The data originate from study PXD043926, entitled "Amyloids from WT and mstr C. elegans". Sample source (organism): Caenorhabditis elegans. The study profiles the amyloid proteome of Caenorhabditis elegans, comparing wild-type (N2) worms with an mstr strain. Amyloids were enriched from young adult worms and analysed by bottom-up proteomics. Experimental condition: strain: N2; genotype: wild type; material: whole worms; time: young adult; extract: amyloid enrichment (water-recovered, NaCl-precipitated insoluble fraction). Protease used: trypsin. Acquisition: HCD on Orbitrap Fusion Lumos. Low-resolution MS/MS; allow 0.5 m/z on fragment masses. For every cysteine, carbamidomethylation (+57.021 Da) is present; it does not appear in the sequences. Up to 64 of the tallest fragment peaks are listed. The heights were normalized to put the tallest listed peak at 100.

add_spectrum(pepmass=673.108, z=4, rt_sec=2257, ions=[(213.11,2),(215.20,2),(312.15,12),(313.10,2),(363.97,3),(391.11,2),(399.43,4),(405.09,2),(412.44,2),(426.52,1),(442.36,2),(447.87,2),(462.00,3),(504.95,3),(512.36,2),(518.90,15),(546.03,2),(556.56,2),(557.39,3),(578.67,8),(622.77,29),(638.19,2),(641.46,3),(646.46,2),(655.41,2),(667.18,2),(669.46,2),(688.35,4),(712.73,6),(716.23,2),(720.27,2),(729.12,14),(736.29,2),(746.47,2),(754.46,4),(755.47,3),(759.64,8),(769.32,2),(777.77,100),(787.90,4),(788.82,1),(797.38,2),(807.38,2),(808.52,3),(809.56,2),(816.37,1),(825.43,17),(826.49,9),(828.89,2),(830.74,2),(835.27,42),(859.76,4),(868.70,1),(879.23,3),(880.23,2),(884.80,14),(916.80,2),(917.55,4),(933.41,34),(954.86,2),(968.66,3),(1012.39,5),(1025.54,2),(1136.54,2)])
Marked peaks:
m/z 504.95: y9²⁺
m/z 729.12: y12²⁺
m/z 518.90: y13³⁺
m/z 835.27: y14²⁺
m/z 884.80: y15²⁺
m/z 933.41: y16²⁺
m/z 622.77: y16³⁺
m/z 968.66: y17²⁺
m/z 641.46: b6
m/z 754.46: b7
m/z 825.43: b8
m/z 462.00: b9²⁺
m/z 312.15: b6-H2O²⁺
m/z 808.52: b8-NH3
m/z 777.77: y13²⁺ or b21³⁺
m/z 826.49: b8+i
What it could be:
1. LGVNKELAPVDPDWFYTRAASLAR, probability 99%
Mods: none
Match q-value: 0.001
Taxon: Caenorhabditis elegans
Measured neutral mass: 2688.403 Da